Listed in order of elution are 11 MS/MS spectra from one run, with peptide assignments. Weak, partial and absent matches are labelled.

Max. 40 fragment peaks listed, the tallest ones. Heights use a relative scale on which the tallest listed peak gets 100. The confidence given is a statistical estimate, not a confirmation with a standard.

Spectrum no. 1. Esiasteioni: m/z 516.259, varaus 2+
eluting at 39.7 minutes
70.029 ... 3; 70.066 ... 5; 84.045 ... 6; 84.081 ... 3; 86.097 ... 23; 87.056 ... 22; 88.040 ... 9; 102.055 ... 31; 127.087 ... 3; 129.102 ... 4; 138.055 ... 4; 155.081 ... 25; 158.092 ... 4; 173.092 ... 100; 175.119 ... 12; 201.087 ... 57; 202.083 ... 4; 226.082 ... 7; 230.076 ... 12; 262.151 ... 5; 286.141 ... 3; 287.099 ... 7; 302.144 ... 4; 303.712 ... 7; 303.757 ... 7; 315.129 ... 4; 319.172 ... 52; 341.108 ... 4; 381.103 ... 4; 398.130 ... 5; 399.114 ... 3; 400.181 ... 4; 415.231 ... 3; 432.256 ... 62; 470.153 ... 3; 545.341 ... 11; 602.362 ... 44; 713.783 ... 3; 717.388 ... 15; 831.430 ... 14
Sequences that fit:
  AENN[Deamidated]GLLGSR, 0.99
Backbone bonds with an ion: 8 of 9 | Protein: Pyruvate kinase (FTRO_0020520, A0A3F3GXP2) | Position in protein: 147-156
Interpreted peaks: a2+ at 173.092, y4+ at 432.256, b2+ at 201.087, y3+ at 319.172, y6+ at 602.362, Imm-E at 102.055, Imm-L/I at 86.097, Imm-N at 87.056, y7+ at 717.388, y8+ at 831.430, y1+ at 175.119, internal NN[Deamidated] at 230.076, y5+ at 545.341, internal NN[Deamidated]G at 287.099, Imm-E-H2O at 84.045, y2+ at 262.151, y1-NH3+ at 158.092, y3-NH3+ at 302.144, b3+ at 315.129, internal NN[Deamidated]GL at 400.181, internal NN[Deamidated]-CO at 202.083, y4-NH3+ at 415.231, b5-NH3+ at 470.153, internal N[Deamidated]GL at 286.141

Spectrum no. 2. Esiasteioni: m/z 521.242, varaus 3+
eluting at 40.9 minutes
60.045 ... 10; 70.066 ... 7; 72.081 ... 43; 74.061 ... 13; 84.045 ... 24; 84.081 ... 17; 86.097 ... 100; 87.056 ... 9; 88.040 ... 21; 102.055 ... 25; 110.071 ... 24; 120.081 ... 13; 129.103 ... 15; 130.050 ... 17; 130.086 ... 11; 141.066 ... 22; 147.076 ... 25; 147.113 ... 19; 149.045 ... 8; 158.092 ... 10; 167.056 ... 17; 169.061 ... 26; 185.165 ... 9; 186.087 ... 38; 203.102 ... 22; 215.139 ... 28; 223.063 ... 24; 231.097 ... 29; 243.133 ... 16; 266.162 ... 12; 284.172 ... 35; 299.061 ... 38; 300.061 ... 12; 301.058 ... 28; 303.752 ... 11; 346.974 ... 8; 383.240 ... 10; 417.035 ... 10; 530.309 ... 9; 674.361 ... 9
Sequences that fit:
  ANTELEDDGSFVHK, 0.90
Backbone bonds with an ion: 6 of 13 | Protein: DNA-directed RNA polymerase subunit beta (rpoB, A0A3F3HHE0) | Position in protein: 583-596
Interpreted peaks: Imm-L/I at 86.097, Imm-V at 72.081, b2+ at 186.087, y2+ at 284.172, internal TE at 231.097, internal EL-CO at 215.139, b2-NH3+ at 169.061, Imm-E at 102.055, Imm-E-H2O at 84.045, Imm-H at 110.071, internal TE-CO at 203.102, Imm-D at 88.040, y1+ at 147.113, Imm-K-NH3 at 84.081, internal EL at 243.133, y1-H2O+ at 129.103, y1++ at 74.061, Imm-F at 120.081, y2-H2O+ at 266.162, y1-NH3+ at 130.086, y3+ at 383.240, a2+ at 158.092, Imm-S at 60.045, Imm-N at 87.056, y4+ at 530.309, y6+ at 674.361

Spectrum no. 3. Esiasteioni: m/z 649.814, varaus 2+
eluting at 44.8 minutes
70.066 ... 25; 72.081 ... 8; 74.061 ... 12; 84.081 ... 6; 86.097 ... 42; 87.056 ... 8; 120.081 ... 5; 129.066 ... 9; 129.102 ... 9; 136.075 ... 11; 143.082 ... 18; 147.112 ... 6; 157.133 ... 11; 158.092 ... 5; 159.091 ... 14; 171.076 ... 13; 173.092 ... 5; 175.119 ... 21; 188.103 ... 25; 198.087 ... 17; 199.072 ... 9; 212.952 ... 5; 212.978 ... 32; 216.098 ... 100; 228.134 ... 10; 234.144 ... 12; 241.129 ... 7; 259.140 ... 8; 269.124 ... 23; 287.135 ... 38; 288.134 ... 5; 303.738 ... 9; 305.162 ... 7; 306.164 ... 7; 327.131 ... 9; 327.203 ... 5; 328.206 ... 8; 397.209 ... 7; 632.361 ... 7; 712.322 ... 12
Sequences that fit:
  NTAIWSNNYSK selected as M+1, 0.99
Backbone bonds with an ion: 6 of 10 | Protein: Abortive phage infection protein C-terminal domain-containing protein (R53137_KAKDMLNK_01140, A0ABM9MXQ5) | Position in protein: 361-371
Interpreted peaks: b2+ at 216.098, Imm-L/I at 86.097, b3+ at 287.135, a2+ at 188.103, b3-H2O+ at 269.124, b2-H2O+ at 198.087, Imm-W at 159.091, Imm-T at 74.061, y6+ at 712.322, y2+ at 234.144, Imm-Y at 136.075, y1-H2O+ at 129.102, b2-NH3+ at 199.072, a3+ at 259.140, a1+ at 87.056, y3+ at 397.209, y1+ at 147.112, Imm-K-NH3 at 84.081, internal TA at 173.092

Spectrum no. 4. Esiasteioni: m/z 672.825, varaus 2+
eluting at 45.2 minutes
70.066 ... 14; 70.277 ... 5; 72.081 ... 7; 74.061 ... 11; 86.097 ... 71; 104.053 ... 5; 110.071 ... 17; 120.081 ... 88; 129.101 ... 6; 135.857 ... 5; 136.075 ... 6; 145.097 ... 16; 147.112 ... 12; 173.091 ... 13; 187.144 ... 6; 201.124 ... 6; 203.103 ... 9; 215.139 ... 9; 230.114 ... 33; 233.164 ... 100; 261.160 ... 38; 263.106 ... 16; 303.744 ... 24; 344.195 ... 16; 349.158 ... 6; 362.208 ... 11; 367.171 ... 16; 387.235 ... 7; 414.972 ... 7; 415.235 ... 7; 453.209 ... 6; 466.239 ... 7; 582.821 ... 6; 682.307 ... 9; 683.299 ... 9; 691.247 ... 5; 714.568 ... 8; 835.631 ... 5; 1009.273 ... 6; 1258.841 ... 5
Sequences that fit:
  FLTATESEVHPN, 0.99
Backbone bonds with an ion: 6 of 11
Interpreted peaks: a2+ at 233.164, Imm-F at 120.081, Imm-L/I at 86.097, b2+ at 261.160, y2+ at 230.114, Imm-H at 110.071, y3+ at 367.171, b3-H2O+ at 344.195, internal TA-CO at 145.097, Imm-P at 70.066, internal TA at 173.091, b3+ at 362.208, Imm-T at 74.061, internal LT at 215.139, y6+ at 682.307, Imm-V at 72.081, y4+ at 466.239, b4-H2O+ at 415.235, internal LT-CO at 187.144, internal SEVH at 453.209

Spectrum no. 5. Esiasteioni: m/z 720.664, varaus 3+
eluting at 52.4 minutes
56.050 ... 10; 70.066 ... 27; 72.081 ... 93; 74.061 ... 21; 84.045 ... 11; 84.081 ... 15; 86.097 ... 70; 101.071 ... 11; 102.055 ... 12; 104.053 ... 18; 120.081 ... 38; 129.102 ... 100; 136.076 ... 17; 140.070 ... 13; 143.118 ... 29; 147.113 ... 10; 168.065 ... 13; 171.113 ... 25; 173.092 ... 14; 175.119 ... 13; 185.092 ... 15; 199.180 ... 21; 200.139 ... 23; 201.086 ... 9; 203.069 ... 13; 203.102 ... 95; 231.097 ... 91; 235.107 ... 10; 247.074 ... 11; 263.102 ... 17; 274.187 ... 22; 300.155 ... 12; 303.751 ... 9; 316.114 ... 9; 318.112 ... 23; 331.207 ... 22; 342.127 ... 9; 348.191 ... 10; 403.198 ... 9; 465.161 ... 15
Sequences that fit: unidentified

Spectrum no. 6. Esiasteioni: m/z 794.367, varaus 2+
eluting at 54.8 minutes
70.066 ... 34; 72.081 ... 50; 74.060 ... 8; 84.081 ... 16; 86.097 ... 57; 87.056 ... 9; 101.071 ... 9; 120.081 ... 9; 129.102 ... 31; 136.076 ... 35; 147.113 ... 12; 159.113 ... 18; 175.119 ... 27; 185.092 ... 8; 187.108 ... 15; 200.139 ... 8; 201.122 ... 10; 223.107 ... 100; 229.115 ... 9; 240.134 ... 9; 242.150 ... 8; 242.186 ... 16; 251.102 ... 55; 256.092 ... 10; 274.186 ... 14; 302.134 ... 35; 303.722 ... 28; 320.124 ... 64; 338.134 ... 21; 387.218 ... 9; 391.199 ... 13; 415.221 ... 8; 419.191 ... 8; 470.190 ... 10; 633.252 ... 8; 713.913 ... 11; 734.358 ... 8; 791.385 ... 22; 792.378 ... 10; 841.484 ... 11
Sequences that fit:
  SYSVDLMGSQNMVR selected as M+1, 0.70
  none of these, 0.30
Interpreted peaks: a2+ at 223.107, b3-H2O+ at 320.124, Imm-L/I at 86.097, b2+ at 251.102, Imm-V at 72.081, Imm-Y at 136.076, internal SVD at 302.134, y1+ at 175.119, y7+ at 791.385, b3+ at 338.134, internal SV-CO at 159.113, internal SV at 187.108, y2+ at 274.186, Imm-N at 87.056, y3-H2O+ at 387.218, Imm-Q at 101.071, b4-H2O+ at 419.191, internal SVDL at 415.221, y6+ at 734.358

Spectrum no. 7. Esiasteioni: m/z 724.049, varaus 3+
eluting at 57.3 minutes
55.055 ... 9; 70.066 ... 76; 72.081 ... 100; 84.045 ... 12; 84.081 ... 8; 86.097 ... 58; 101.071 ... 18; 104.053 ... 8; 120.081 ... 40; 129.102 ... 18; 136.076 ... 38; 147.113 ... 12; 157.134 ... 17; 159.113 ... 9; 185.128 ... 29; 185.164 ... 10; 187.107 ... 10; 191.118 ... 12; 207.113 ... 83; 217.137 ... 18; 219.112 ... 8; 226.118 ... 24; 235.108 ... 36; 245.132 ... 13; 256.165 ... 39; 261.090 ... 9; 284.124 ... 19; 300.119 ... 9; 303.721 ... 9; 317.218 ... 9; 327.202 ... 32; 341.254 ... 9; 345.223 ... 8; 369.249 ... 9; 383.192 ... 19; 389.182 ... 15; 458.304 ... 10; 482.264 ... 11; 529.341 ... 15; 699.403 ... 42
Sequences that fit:
  IAAIAPQYVSDDQVPADVVAK, 0.65
  none of these, 0.35
Interpreted peaks: Imm-V at 72.081, Imm-P at 70.066, Imm-L/I at 86.097, y7+ at 699.403, b3+ at 256.165, Imm-Y at 136.076, internal AAIA at 327.202, b2+ at 185.128, internal PQ at 226.118, internal PAD at 284.124, internal VPAD at 383.192, y1-H2O+ at 129.102, Imm-Q at 101.071, a2+ at 157.134, internal PQY at 389.182, y1+ at 147.113, Imm-Q-NH3 at 84.045, internal PADVV at 482.264, internal VS at 187.107, b4+ at 369.249, a4+ at 341.254, y3++ at 159.113, y3+ at 317.218, Imm-K-NH3 at 84.081

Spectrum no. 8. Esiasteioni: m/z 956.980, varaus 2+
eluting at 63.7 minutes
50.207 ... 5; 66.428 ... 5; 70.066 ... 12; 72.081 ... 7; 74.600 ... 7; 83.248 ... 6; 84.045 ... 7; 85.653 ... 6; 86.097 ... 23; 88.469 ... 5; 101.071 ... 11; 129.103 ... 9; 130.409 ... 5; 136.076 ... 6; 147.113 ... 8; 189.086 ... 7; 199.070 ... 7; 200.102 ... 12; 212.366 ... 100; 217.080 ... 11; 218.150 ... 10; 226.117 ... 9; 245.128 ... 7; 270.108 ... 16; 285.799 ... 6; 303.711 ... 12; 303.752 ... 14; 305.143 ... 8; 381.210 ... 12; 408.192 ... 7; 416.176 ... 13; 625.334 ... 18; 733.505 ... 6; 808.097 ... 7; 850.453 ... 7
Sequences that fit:
  DTAQYIEQLPQPFYAK selected as M+1, 0.90
Backbone bonds with an ion: 7 of 15
Interpreted peaks: Imm-L/I at 86.097, y5+ at 625.334, b3-H2O+ at 270.108, b4+ at 416.176, y3+ at 381.210, Imm-P at 70.066, b2+ at 217.080, Imm-Q at 101.071, y2+ at 218.150, y1-H2O+ at 129.103, y1+ at 147.113, y7+ at 850.453, b2-H2O+ at 199.070, Imm-E-H2O at 84.045, a2+ at 189.086, internal PFY at 408.192, Imm-Y at 136.076

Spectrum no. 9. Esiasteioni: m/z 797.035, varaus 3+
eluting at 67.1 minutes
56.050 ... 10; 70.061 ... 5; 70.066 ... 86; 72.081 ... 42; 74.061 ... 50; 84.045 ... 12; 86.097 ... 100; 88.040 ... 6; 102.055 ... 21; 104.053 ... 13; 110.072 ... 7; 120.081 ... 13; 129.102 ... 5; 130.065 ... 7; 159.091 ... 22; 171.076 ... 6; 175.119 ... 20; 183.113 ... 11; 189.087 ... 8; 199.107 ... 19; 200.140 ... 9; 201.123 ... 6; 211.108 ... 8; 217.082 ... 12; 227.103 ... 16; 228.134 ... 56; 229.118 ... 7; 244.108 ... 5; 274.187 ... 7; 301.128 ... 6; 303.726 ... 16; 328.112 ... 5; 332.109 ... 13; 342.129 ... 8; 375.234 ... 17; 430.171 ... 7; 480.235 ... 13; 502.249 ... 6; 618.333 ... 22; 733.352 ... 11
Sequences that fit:
  INLGGWEVETDDTPEDGWTVR, 0.90
Backbone bonds with an ion: 7 of 20 | Protein: Methionine aminopeptidase (map, A0A3F3GYI9) | Position in protein: 206-226
Interpreted peaks: Imm-L/I at 86.097, Imm-P at 70.066, b2+ at 228.134, Imm-T at 74.061, Imm-V at 72.081, y5+ at 618.333, Imm-W at 159.091, Imm-E at 102.055, y1+ at 175.119, internal TP at 199.107, y3+ at 375.234, internal PE at 227.103, internal TDD at 332.109, y8++ at 480.235, Imm-E-H2O at 84.045, internal TD at 217.082, y6+ at 733.352, internal TV-H2O at 183.113, a2+ at 200.140, internal TD-CO at 189.087, internal PED at 342.129, b2-NH3+ at 211.108, internal EV at 229.118, y2+ at 274.187, internal GGWE at 430.171, Imm-D at 88.040, internal GGW at 301.128, internal TV at 201.123, internal GW at 244.108

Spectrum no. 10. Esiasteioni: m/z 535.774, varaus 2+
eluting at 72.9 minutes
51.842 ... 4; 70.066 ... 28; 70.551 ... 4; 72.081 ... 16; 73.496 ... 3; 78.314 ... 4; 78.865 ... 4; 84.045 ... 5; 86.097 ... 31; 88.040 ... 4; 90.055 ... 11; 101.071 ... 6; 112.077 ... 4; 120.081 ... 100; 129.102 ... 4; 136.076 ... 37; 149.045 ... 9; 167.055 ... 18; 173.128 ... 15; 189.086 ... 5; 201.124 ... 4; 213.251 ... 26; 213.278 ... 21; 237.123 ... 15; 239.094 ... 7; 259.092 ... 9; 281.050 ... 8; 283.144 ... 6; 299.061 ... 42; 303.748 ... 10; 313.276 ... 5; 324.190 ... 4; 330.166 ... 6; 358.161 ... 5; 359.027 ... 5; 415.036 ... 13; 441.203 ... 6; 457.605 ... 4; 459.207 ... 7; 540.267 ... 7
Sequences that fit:
  SLEEVIYFA, 0.65
  none of these, 0.35
Interpreted peaks: Imm-F at 120.081, Imm-Y at 136.076, Imm-L/I at 86.097, Imm-V at 72.081, y2+ at 237.123, a2+ at 173.128, y1+ at 90.055, internal EE at 259.092, b4+ at 459.207, b5-H2O+ at 540.267, b3+ at 330.166, b4-H2O+ at 441.203, internal EEV at 358.161, Imm-E-H2O at 84.045, b2+ at 201.124

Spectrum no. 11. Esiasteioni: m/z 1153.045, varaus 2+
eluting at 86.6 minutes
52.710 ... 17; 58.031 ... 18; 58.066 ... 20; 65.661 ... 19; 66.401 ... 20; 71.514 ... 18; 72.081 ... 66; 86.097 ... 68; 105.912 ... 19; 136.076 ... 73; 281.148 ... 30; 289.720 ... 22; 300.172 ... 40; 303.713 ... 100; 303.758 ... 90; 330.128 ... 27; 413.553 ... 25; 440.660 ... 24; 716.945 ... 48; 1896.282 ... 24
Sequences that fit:
  LWFDAENVDLTNYLAEEVY selected as M+1, 0.60
  none of these, 0.40
Interpreted peaks: Imm-Y at 136.076, Imm-L/I at 86.097, Imm-V at 72.081, b2+ at 300.172, y2+ at 281.148, internal AEE at 330.128

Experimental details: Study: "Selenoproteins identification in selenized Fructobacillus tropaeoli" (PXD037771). Species of origin: Fructobacillus tropaeoli. Recorded for this sample: strain: CRL 2034; material: cell-free extract; medium: MRSf; time: 24 h growth; extract: size-exclusion chromatography selenium peak fraction, trypsin digest. The peptides come from proteins digested with trypsin. Which instrument and fragmentation? Q Exactive HF and HCD.